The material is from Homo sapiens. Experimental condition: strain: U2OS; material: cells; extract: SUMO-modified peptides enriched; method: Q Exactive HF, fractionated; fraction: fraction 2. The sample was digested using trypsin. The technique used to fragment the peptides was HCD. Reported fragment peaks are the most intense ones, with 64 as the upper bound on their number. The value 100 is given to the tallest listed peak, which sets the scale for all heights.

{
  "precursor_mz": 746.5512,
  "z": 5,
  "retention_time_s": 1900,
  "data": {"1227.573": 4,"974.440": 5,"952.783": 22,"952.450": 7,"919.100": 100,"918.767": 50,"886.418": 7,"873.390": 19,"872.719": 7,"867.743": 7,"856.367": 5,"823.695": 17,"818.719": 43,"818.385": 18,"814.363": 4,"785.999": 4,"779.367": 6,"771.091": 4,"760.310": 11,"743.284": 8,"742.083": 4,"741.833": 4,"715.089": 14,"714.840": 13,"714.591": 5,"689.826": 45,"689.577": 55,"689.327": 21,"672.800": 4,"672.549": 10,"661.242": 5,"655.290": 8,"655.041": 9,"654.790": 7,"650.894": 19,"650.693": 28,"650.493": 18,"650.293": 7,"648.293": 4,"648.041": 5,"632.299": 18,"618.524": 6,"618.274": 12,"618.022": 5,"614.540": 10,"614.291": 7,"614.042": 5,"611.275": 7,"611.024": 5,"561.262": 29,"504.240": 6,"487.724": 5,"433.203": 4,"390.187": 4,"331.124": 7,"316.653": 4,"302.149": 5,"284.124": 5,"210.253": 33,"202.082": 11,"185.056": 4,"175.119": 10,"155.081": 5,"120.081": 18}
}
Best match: SNENSEVITPGFPPNHDQGEQYEHNRVHKPDR as its M+1 isotope
Reliability: 0.60
Also possible: SNENSEVITPGFPPN[Deamidated]HDQGEQYEHNRVHKPDR 0.10; SNENSEVITPGFPPNHDQGEQYEHN[Deamidated]RVHKPDR 0.10; something else 0.20
Precursor neutral mass: 3727.720 Da (M+1 peak)
Fragment annotation (best match): [(919.100, "y23³⁺ iso1"), (918.767, "y23³⁺"), (818.719, "y20³⁺ iso1"), (952.783, "y24³⁺ iso1"), (873.390, "b8"), (818.385, "y20³⁺"), (120.081, "Imm-F"), (202.082, "b2"), (760.310, "b7"), (175.119, "y1"), (743.284, "b7-NH3"), (952.450, "y24³⁺"), (331.124, "b3"), (886.418, "y22³⁺"), (856.367, "b8-NH3"), (302.149, "internal PGF"), (661.242, "b6"), (974.440, "b9"), (185.056, "b2-NH3")]